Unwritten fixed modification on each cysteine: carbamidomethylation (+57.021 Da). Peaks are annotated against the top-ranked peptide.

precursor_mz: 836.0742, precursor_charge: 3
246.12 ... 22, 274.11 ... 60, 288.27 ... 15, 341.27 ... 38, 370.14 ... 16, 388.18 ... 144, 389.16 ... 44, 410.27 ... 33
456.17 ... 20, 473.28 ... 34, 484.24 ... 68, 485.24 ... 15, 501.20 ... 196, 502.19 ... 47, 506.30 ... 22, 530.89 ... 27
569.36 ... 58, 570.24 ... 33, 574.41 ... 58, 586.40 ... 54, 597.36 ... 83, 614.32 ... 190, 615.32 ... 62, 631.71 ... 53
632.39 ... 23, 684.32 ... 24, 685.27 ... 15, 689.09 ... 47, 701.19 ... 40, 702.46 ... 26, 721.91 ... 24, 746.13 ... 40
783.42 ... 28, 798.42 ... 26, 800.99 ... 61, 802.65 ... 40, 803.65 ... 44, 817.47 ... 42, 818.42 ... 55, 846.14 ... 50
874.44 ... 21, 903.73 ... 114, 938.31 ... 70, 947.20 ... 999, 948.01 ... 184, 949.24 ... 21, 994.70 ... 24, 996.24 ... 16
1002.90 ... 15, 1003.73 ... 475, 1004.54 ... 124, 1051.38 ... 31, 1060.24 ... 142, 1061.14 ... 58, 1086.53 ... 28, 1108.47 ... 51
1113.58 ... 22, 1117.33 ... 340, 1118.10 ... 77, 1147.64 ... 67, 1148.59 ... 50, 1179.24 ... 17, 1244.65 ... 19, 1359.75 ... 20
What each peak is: 288.27 y2; 874.44 y7; 530.89 y9²⁺; 1147.64 y10; 574.41 y10²⁺; 846.14 y15²⁺; 903.73 y16²⁺; 947.20 y17²⁺; 1003.73 y18²⁺; 1060.24 y19²⁺; 1117.33 y20²⁺; 274.11 b2; 388.18 b3; 501.20 b4; 614.32 b5; 484.24 b4-NH3; 597.36 b5-NH3; 684.32 b6-NH3; 798.42 b7-H2O; 1113.58 b10-NH3; 246.12 a2; 473.28 a4; 389.16 b3 isotope; 485.24 b4-NH3 isotope; 502.19 b4 isotope; 615.32 b5 isotope; 1148.59 y10 isotope
Putative peptide: CLNLISDSNINN(+0.98)SSVAEKEEIR (70%); CLNLISDSNIN(+0.98)NSSVAEKEEIR (20%)
Localization is not certain.
Protein match: SWI/SNF complex subunit SWI3 (SWI3, P32591) | Position in protein: 743-764 | Protein's organism: Saccharomyces cerevisiae | Measured neutral mass: 2505.201 Da

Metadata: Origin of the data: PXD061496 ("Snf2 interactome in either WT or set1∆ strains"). The sample was taken from Saccharomyces cerevisiae. Proteolysis: trypsin. The instrument was Orbitrap Fusion. Fragment masses are of low resolution, good to about 0.5 m/z.